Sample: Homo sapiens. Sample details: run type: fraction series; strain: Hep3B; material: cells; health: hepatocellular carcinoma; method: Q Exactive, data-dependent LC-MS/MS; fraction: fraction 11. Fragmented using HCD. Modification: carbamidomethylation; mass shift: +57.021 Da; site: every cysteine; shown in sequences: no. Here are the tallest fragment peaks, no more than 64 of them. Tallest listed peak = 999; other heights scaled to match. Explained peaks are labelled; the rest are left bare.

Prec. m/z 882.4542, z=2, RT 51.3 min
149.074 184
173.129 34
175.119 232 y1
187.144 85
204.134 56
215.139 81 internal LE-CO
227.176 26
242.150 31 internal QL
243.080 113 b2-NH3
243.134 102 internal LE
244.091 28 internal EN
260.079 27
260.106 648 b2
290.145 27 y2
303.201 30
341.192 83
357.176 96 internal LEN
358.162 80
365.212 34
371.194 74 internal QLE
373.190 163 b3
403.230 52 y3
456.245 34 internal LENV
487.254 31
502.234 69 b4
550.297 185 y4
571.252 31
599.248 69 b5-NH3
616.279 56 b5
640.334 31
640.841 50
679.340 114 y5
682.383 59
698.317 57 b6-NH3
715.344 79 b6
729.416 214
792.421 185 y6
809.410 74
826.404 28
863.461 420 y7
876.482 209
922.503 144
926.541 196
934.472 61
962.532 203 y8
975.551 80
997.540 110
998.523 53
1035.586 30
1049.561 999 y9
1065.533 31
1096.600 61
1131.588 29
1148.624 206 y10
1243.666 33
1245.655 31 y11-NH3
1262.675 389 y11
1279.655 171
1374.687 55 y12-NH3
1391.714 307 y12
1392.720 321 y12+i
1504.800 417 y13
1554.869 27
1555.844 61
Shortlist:
1. MQLENVSVALEFLDR (confidence 99%)
PTMs: none | Formula: C77H126N20O25S | Calculated monoisotopic mass: 1762.8924 Da | Precursor error: +0.8 ppm | Cleavages seen: 13 of 14 | Measured neutral mass: 1762.894 Da | Order taken from the database: M1-Q2
Likely also present: ATSNLTQENMPTLFVESVLEVHGK (3+, m/z 882.11): 204.13 y2; 341.19 y3; 487.25 b5; 682.38 y6; 1096.60 y10; 1243.67 y11